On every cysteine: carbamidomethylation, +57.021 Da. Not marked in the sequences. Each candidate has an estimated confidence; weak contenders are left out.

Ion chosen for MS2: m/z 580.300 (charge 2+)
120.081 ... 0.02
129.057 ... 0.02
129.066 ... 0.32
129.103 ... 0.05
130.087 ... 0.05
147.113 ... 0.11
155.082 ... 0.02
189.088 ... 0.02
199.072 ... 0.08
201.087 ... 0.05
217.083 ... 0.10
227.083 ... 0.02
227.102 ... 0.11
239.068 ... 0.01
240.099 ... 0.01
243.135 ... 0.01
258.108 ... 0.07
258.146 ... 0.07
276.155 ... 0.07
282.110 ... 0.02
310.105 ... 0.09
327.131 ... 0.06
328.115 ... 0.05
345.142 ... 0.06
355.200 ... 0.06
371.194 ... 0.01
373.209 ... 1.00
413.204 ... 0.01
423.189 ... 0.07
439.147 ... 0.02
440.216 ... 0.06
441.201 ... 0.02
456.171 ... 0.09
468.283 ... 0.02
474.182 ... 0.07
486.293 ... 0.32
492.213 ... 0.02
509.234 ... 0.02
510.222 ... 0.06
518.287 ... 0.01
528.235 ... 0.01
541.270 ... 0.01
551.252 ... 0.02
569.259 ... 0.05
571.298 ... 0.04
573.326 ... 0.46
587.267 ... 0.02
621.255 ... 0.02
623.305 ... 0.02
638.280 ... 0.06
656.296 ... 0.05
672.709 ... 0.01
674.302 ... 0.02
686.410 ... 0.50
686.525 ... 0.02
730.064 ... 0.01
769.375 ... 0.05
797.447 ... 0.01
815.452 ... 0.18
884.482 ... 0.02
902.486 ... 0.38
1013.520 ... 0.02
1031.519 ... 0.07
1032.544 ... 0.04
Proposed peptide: GAESELSLPEK (confidence 0.90)
Formula: C49H82N12O20
Calculated monoisotopic mass: 1158.5768 Da
Explained intensity: 86%
Peak annotations:
m/z 129.066: b2+
m/z 129.103: y1-H2O+
m/z 130.087: y1-NH3+
m/z 147.113: y1+
m/z 189.088: internal ES-CO
m/z 199.072: internal ES-H2O
m/z 201.087: internal AE
m/z 217.083: internal ES
m/z 227.102: internal PE
m/z 240.099: b3-H2O+
m/z 243.135: internal EL
m/z 258.108: b3+
m/z 258.146: y2-H2O+
m/z 276.155: y2+
m/z 327.131: b4-H2O+
m/z 345.142: b4+
m/z 355.200: y3-H2O+
m/z 373.209: y3+
m/z 456.171: b5-H2O+
m/z 468.283: y4-H2O+
m/z 474.182: b5+
m/z 486.293: y4+
m/z 569.259: b6-H2O+
m/z 571.298: parent-H2O++
m/z 573.326: y5+
m/z 587.267: b6+
m/z 656.296: b7-H2O+
m/z 674.302: b7+
m/z 686.410: y6+
m/z 769.375: b8-H2O+
m/z 797.447: y7-H2O+
m/z 815.452: y7+
m/z 884.482: y8-H2O+
m/z 902.486: y8+
m/z 1013.520: y9-H2O+
m/z 1031.519: y9+

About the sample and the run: The analysed material came from Homo sapiens. Acquired with HCD fragmentation.